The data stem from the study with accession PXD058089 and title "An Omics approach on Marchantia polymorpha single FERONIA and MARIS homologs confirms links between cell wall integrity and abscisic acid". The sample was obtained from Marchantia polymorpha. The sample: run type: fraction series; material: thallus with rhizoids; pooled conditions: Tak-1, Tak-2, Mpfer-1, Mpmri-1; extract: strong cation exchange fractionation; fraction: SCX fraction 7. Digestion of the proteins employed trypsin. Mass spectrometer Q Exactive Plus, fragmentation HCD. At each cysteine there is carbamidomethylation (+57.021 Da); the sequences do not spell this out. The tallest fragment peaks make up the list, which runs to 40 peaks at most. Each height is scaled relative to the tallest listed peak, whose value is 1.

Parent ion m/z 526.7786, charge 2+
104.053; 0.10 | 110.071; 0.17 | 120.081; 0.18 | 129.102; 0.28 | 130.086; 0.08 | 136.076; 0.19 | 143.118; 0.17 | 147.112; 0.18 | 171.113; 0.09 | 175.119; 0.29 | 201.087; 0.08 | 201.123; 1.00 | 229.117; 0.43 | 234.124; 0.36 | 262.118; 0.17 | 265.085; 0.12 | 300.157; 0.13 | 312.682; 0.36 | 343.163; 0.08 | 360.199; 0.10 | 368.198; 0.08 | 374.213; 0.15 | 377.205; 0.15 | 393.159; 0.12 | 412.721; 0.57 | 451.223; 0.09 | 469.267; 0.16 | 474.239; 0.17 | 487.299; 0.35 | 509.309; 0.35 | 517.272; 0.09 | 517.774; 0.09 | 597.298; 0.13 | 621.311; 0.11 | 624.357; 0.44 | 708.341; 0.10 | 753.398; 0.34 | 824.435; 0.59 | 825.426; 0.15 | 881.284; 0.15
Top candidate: DIAEHLQAR (secure, 99%)
Error: +1.5 ppm
Intensity explained: 60%
Bond coverage: 7 of 8
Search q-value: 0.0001
Order taken from the database: Q7-A8
Ions assigned: 110.071 = H immonium | 175.119 = y1 | 201.087 = AE internal | 201.123 = a2 | 229.117 = b2 | 300.157 = b3 | 312.682 = y5^2+ | 368.198 = y6-18^2+ | 374.213 = y3 | 377.205 = y6^2+ | 412.721 = y7^2+ | 469.267 = y8^2+ | 487.299 = y4 | 517.774 = precursor-18^2+ | 624.357 = y5 | 753.398 = y6 | 824.435 = y7